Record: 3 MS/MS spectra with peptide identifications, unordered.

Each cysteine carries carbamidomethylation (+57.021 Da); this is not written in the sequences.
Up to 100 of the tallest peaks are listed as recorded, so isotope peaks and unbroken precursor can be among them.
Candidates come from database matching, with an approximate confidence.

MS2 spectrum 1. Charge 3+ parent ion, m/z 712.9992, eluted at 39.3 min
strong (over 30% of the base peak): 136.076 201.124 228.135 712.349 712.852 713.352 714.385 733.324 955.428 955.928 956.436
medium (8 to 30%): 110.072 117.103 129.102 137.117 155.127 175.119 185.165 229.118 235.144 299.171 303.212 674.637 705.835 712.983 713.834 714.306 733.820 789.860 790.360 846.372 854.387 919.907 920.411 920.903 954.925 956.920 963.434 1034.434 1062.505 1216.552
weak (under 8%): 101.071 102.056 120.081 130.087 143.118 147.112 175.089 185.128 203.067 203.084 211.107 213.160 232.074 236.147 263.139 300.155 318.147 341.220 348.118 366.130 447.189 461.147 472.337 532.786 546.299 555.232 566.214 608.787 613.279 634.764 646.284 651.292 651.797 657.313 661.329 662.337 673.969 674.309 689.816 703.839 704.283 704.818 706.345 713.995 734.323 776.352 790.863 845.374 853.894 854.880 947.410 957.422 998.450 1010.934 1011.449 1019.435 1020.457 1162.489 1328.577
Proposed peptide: VQAMQ(+0.98)ISSEKEEDDNEKR [secure]
PTMs: deamidation on Q5; Error: +5.5 ppm; Backbone bonds with an ion: 13 of 17
Fragment matches: 101.071 imm Q, 102.056 imm E, 175.119 y1, 211.107 b2-17, 228.135 b2, 299.171 b3, 303.212 y2, 546.299 y4, 646.284 y10^2, 661.329 y5, 689.816 y11^2, 733.324 y12^2, 733.820 y12^2+i, 734.323 y12^2+2i, 776.352 y6, 789.860 y13^2, 790.360 y13^2+i, 790.863 y13^2+2i, 845.374 y14-18^2, 854.387 y14^2, 919.907 y15^2, 920.411 y15^2+i, 955.428 y16^2, 955.928 y16^2+i, 956.436 y16^2+2i, 1010.934 y17-17^2, 1034.434 y8

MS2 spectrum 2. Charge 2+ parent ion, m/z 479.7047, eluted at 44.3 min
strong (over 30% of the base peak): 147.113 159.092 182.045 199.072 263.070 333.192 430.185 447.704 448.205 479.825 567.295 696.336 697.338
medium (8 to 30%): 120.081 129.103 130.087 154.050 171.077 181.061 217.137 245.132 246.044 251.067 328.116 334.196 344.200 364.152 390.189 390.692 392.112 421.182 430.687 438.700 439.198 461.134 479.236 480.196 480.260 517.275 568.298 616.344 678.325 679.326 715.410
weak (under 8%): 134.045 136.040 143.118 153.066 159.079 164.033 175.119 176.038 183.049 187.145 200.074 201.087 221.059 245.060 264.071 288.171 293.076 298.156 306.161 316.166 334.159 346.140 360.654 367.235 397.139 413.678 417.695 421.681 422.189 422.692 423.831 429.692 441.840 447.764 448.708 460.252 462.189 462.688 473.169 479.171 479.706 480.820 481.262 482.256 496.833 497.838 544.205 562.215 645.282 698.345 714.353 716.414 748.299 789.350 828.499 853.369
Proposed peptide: DM(+15.99)ESFWK [probable]
PTMs: oxidation on M2; Error: +4.8 ppm; Backbone bonds with an ion: 4 of 6
Fragment matches: 120.081 imm F, 129.103 y1-18, 130.087 y1-17, 147.113 y1, 159.092 imm W, 199.072 b2-64, 200.074 b2-64+i, 245.060 b2-18, 263.070 b2, 264.071 b2+i, 316.166 y2-17, 328.116 b3-64, 333.192 y2, 334.196 y2+i, 346.140 internal ESF-18, 364.152 internal ESF, 392.112 b3, 413.678 y6-17^2, 447.704 precursor-64^2, 448.205 precursor-64^2+i, 448.708 precursor-64^2+2i, 461.134 b4-18, 479.706 precursor^2, 562.215 b5-64, 567.295 y4, 568.298 y4+i, 678.325 y5-18, 679.326 y5-18+i, 696.336 y5, 697.338 y5+i, 698.345 y5+2i, 748.299 b6-64

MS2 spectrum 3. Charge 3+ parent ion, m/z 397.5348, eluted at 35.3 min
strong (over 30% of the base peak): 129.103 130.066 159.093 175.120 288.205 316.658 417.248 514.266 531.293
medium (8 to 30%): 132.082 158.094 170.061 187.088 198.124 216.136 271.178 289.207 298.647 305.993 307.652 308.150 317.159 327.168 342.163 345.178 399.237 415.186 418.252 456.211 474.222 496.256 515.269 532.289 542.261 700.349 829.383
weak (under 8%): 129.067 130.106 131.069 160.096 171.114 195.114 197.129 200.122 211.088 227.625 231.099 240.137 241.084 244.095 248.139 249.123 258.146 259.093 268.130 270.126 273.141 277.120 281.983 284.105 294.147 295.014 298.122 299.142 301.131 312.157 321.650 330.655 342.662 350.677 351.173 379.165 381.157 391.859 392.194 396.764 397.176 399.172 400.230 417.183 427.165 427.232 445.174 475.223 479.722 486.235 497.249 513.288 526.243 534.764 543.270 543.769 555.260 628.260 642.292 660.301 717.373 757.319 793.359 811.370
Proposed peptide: SKEEWNEIR [secure]
PTMs: none; Error: +8.2 ppm; Backbone bonds with an ion: 7 of 8
Fragment matches: 158.094 y1-17, 159.093 imm W, 160.096 imm W+i, 175.120 y1, 198.124 b2-18, 200.122 y3-18^2, 216.136 b2, 231.099 internal EE-28, 240.137 internal KE-18, 241.084 internal EE-18, 244.095 internal NE, 258.146 internal KE, 259.093 internal EE, 271.178 y2-17, 288.205 y2, 289.207 y2+i, 301.131 internal WN, 321.650 b5-18^2, 327.168 b3-18, 330.655 b5^2, 345.178 b3, 350.677 y5-17^2, 379.165 b6-17^2, 391.859 precursor-17^3, 392.194 precursor-17^3+i, 399.237 y3-18, 417.248 y3, 418.252 y3+i, 427.165 internal EEW-18, 445.174 internal EEW, 456.211 b4-18, 474.222 b4, 475.223 b4+i, 479.722 y7-17^2, 514.266 y4-17, 515.269 y4-17+i, 531.293 y4, 642.292 b5-18, 660.301 b5, 700.349 y5-17, 717.373 y5, 757.319 b6-17, 829.383 y6-17

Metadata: This one is from Homo sapiens. Peptides were generated by digestion with trypsin. Fragmentation method: HCD.